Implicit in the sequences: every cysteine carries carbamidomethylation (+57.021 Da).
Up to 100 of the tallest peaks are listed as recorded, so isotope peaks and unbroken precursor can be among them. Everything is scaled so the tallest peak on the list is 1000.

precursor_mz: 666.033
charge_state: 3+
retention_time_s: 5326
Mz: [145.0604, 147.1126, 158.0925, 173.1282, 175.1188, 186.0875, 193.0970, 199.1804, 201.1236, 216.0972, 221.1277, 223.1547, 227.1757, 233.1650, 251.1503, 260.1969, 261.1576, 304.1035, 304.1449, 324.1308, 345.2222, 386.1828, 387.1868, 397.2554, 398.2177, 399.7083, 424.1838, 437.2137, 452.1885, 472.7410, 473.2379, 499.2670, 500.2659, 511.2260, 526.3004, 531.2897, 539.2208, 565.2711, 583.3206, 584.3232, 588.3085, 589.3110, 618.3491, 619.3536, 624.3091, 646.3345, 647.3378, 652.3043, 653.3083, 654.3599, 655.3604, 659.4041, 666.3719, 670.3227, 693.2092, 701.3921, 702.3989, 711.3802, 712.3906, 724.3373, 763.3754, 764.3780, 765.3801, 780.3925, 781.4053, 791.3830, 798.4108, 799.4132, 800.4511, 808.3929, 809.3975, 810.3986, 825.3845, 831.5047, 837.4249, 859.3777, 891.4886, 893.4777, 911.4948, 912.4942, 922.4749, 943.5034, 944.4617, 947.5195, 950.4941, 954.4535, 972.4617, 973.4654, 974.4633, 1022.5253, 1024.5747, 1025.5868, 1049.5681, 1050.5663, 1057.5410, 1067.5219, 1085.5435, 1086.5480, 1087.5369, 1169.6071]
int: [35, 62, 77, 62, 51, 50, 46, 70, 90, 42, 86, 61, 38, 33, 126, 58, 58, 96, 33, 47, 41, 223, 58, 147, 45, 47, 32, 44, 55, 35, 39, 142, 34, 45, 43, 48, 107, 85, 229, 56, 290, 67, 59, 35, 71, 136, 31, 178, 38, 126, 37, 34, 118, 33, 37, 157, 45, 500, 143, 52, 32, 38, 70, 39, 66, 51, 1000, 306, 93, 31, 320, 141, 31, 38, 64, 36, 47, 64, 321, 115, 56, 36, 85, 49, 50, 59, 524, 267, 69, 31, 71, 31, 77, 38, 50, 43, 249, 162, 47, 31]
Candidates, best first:
  LLGPPDTQGAVFVLGGEGLR | 0.90
Chemical formula: C90H146N24O27; Theoretical neutral mass: 1995.0789 Da; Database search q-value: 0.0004; Protein's organism: Bos taurus; Observed mass: 1995.077 Da
Matched peaks: 175.1188 -> y1, 345.2222 -> y3, 531.2897 -> y5, 588.3085 -> y6, 701.3921 -> y7, 800.4511 -> y8, 947.5195 -> y9, 227.1757 -> b2, 950.4941 -> b10, 1049.5681 -> b11, 158.0925 -> y1-NH3, 199.1804 -> a2, 589.3110 -> y6 M+1, 702.3989 -> y7 M+1, 1050.5663 -> b11 M+1

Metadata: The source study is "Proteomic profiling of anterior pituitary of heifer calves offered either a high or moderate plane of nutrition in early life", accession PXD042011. The sample was obtained from Bos taurus. Digestion: trypsin. Instrument used: Q Exactive HF. Fragmentation used: HCD.